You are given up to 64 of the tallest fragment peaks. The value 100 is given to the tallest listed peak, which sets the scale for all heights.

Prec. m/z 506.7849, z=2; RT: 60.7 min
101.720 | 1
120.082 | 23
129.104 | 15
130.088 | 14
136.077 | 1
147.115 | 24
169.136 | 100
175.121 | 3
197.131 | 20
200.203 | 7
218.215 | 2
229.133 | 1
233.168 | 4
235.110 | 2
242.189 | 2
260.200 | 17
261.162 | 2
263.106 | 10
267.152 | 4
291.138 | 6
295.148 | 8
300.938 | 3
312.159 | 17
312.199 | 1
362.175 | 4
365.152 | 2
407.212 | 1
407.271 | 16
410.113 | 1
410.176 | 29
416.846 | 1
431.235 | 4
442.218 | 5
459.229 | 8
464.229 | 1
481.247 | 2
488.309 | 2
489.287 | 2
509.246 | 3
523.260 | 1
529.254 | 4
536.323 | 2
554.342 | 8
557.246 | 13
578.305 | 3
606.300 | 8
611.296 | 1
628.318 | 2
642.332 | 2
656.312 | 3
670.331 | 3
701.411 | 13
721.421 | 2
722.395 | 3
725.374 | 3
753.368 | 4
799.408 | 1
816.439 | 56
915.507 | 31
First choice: PVDFFFLK
Confidence: secure, 99%
Modifications: none
Elemental formula: C53H73N9O11
Explained intensity: 89%
Source protein: Phenylalanine--tRNA ligase beta subunit (pheT, A0AAW9K3W0)
Location: 620-627
Taxon: Carnobacterium maltaromaticum
Observed mass: 1011.555 Da
Order not fixed by the main ion series: none
Fragment assignments:
169.136: a(2)
816.439: y(6)
915.507: y(7)
410.176: internal-DFF
147.115: y(1)
120.082: imm. F
197.131: b(2)
312.159: b(3)
260.200: y(2)
407.271: y(3)
129.104: y(1)-18
130.088: y(1)-17
701.411: y(5)
557.246: internal-DFFF
263.106: internal-DF
459.229: b(4)
554.342: y(4)
606.300: b(5)
295.148: internal-FF
442.218: internal-FFF
753.368: b(6)
362.175: internal-VDF
431.235: a(4)
267.152: internal-FF-28
233.168: internal-FL-28
578.305: a(5)
725.374: a(6)
509.246: internal-VDFF
235.110: internal-DF-28
242.189: y(2)-18
261.162: internal-FL
799.408: y(6)-17

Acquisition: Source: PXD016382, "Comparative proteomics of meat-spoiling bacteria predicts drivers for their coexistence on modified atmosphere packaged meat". The sample: material: bacterial cells; medium: meat simulation medium; time: exponential growth phase. Digestion enzyme: trypsin. The mass spectrometer used was Q Exactive HF-X, with HCD as the fragmentation method.